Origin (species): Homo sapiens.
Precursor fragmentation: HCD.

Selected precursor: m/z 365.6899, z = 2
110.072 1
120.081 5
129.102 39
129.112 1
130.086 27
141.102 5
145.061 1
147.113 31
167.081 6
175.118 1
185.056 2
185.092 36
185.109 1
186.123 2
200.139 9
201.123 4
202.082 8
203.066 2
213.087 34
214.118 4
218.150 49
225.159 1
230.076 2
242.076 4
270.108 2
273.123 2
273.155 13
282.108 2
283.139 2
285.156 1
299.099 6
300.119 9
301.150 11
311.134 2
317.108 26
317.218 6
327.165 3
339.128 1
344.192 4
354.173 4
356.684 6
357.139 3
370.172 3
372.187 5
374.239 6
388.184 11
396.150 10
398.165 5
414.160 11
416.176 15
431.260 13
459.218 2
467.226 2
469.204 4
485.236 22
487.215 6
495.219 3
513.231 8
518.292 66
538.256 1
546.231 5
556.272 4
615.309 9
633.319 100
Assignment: PDSGGVAK
Confidence: almost certain
Monoisotopic mass: 729.3657 Da; Mass error: -0.6 ppm; Share of listed intensity explained: 81%; From protein: CCR4-NOT transcription complex subunit 1 (CNOT1, A5YKK6); Species: Homo sapiens
Annotation: 147.113 is y1, 218.150 is y2, 317.218 is y3, 374.239 is y4, 431.260 is y5, 518.292 is y6, 633.319 is y7, 213.087 is b2, 300.119 is b3, 357.139 is b4, 414.160 is b5, 513.231 is b6, 129.102 is y1-H2O, 130.086 is y1-NH3, 200.139 is y2-H2O, 201.123 is y2-NH3, 615.309 is y7-H2O, 282.108 is b3-H2O, 339.128 is b4-H2O, 396.150 is b5-H2O, 495.219 is b6-H2O, 185.092 is a2, 485.236 is a6, 356.684 is precursor-H2O²⁺, 145.061 is internal SG, 185.056 is internal DS-H2O, 202.082 is internal SGG, 203.066 is internal DS, 214.118 is internal GGV, 285.156 is internal GGVA, 301.150 is internal SGGV, 317.108 is internal DSGG